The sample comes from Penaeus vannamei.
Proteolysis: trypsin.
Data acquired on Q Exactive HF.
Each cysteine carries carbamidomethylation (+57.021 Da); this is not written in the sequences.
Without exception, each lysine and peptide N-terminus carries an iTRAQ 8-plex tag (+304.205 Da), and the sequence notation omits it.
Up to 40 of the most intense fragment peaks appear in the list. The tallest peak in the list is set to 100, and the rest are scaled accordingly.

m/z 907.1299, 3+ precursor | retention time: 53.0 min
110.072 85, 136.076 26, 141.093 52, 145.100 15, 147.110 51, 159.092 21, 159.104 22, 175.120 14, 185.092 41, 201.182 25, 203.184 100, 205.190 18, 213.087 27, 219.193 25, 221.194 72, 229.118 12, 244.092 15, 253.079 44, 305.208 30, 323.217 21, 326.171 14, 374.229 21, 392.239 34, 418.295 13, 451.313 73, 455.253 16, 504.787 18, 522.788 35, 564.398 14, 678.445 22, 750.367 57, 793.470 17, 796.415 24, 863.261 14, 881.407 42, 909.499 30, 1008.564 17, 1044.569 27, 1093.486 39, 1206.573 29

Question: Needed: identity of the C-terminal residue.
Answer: Lysine, written K.

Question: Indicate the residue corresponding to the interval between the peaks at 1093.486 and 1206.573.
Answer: With a residue mass of 113.084, leucine or isoleucine (L/I) matches the gap of 113.087.

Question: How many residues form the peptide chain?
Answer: It has 18 residues.

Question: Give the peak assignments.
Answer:
y(1)+ +K: 451.313
y(2)+ +I: 564.398
y(3)+ +N: 678.445
y(4)+ +D: 793.470
y(6)+ +HN: 1044.569
y(6)++: 522.788
b(1)+ +S: 392.239
b(4)+ +WGD: 750.367
b(5)+ +M: 881.407
b(7)+ +PD: 1093.486
b(8)+ +L: 1206.573
PDL internal: 326.171
H immonium: 110.072
W immonium: 159.092

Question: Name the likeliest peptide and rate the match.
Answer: SWGDMPDLINELHNDNIK
Match probability: 0.99

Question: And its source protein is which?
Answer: Alpha glucosidase (glu, Q9NFY8), residues 364 to 381.